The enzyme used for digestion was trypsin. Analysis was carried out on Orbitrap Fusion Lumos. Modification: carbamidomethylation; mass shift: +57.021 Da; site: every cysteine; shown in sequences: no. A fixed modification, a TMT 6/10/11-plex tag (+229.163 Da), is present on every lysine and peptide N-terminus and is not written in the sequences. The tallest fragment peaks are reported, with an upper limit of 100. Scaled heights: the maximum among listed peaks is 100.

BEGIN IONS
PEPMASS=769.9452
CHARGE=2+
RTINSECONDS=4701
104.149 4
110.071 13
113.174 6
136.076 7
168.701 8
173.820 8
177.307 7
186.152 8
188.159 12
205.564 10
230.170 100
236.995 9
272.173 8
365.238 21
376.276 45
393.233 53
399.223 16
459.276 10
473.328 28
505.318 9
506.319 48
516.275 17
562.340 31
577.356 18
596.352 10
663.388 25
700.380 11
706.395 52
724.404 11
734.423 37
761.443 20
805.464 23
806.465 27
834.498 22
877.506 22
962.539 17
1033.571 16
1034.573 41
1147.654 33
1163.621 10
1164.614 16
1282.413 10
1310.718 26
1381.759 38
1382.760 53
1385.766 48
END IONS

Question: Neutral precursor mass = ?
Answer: Take the m/z, subtract 1.00728, multiply what remains by 2, and you get 1537.876 Da.

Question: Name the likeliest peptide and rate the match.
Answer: YLAEVATGEK (secure, 99%)

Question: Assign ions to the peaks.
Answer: 230.170 (cleaved tag), 393.233 (b1), 706.395 (b4), 506.319 (b2), 376.276 (y1), 1034.573 (b8), 734.423 (y5), 562.340 (y3), 663.388 (y4), 805.464 (b5), 365.238 (a1), 577.356 (b3), 962.539 (y7), 1033.571 (y8), 1163.621 (b9), 505.318 (y2), 136.076 (immonium Y)

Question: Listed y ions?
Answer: y1, y2, y3, y4, y5, y7 and y8.

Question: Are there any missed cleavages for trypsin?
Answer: None present.

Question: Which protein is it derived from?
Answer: 14-3-3 domain-containing protein (YWHAG, A0ABI7WEA2), residues 133 to 142.